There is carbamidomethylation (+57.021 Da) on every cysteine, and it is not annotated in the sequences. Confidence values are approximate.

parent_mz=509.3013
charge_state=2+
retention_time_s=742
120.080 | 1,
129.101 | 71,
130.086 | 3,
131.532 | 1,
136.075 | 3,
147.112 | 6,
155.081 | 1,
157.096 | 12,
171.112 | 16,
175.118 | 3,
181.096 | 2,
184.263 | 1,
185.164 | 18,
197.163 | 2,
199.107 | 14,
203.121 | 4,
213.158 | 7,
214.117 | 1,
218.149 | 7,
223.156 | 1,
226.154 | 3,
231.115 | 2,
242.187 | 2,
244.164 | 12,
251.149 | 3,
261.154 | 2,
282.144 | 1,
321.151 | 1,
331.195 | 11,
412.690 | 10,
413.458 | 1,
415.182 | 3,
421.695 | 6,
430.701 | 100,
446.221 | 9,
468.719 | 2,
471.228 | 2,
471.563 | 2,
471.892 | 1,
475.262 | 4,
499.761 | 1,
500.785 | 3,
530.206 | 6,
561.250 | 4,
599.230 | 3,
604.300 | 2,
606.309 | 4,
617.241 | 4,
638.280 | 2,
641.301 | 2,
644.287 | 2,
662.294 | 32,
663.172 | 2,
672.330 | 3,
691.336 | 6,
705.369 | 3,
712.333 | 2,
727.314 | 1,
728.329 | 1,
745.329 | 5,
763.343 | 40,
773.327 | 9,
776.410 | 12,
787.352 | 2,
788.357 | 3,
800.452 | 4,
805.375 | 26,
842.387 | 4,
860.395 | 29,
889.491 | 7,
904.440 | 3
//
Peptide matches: {"KLAVATTDAK": "90%"}
Modified residues: none
Theoretical neutral mass: 1016.5866 Da
Error: +1.4 ppm
Explained intensity: 21%
Organism: Caenorhabditis elegans
Observed mass: 1016.588 Da
Identified fragments:
- y1-H2O, 129.101
- y1-NH3, 130.086
- y1, 147.112
- y2, 218.149
- b2, 242.187
- precursor-NH3²⁺, 500.785
- y6, 606.309
- y7, 705.369
- y8, 776.410
- b8, 800.452
- y9, 889.491

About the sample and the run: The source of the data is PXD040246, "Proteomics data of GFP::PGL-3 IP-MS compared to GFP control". The specimen is from Caenorhabditis elegans. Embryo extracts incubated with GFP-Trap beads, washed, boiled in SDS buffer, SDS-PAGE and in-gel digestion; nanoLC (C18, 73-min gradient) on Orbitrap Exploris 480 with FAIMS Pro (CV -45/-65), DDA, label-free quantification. Sample conditions: material: embryos; treatment: heat stress (26 °C); extract: GFP-Trap immunoprecipitation. The digestion used trypsin. Instrument: Orbitrap Exploris 480, HCD.